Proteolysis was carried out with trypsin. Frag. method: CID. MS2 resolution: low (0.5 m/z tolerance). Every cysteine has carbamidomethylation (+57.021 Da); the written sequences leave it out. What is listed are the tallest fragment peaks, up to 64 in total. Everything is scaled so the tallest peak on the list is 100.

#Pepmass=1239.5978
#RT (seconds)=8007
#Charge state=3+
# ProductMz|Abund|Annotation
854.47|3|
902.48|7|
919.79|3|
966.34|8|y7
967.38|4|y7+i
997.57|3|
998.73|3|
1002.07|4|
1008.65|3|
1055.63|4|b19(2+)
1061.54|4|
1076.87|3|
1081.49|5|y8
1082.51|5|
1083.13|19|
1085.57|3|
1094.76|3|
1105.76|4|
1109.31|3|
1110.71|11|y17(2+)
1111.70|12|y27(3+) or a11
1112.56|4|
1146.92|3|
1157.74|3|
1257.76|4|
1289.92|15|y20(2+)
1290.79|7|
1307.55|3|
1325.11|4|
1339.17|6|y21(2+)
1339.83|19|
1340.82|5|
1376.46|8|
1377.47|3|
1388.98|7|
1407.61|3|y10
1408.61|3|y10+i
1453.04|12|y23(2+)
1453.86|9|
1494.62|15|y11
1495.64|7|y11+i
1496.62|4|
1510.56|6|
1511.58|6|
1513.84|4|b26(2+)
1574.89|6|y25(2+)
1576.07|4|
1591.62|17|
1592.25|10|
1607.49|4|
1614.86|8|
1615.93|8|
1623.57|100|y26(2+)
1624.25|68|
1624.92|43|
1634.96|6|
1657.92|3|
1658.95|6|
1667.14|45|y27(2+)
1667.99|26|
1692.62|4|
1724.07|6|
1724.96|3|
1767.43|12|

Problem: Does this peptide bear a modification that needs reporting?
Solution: Yes, the peptide bears oxidation on M26.

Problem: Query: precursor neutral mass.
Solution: The expression (m/z − 1.00728) × 3 evaluates to 3715.772 Da.

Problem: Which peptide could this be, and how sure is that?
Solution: IASLSPEDQVVVMQNLRQTLSYYDQM[Oxidation]LNECR
Match probability: 0.99

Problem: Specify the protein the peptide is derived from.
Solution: Iron-containing redox enzyme family protein (Bd2464, Q6MKD5, Bdellovibrio bacteriovorus), residues 174 to 204.

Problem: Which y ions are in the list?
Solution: y7, y8, y10, y11, y17, y20, y21, y23, y25, y26 and y27.